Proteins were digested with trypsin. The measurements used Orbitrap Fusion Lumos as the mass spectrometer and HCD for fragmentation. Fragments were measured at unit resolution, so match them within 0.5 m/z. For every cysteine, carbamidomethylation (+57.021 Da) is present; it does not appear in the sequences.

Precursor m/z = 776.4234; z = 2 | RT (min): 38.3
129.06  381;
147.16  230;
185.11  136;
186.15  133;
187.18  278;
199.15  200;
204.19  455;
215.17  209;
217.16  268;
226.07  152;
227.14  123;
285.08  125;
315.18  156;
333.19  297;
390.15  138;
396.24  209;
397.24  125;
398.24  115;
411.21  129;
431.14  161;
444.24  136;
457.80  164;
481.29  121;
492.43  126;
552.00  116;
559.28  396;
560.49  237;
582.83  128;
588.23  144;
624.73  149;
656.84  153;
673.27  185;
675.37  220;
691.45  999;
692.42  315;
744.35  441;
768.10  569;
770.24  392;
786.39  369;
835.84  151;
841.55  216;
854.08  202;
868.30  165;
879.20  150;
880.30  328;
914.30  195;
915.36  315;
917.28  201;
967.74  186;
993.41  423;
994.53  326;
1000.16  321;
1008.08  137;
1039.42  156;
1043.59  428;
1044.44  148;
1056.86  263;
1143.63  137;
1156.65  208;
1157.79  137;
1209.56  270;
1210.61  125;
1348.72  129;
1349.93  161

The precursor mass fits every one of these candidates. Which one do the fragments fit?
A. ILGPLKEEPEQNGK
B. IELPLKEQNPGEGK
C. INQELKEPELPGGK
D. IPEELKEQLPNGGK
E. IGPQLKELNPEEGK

E
The number of matched b and y ions is 5 for A, 5 for B, 3 for C, 4 for D and 15 for E.

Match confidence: confident, 99%
Peak identities: 147.16 (y1); 204.19 (y2); 333.19 (y3); 559.28 (y5); 673.27 (y6); 786.39 (y7); 915.36 (y8); 1043.59 (y9); 1156.65 (y10); 691.45 (y12^2); 396.24 (b4); 1348.72 (b12); 129.06 (y1-H2O); 187.18 (y2-NH3); 315.18 (y3-H2O); 444.24 (y4-H2O); 492.43 (b5-NH3); 481.29 (a5); 1044.44 (y9 isotope); 1157.79 (y10 isotope)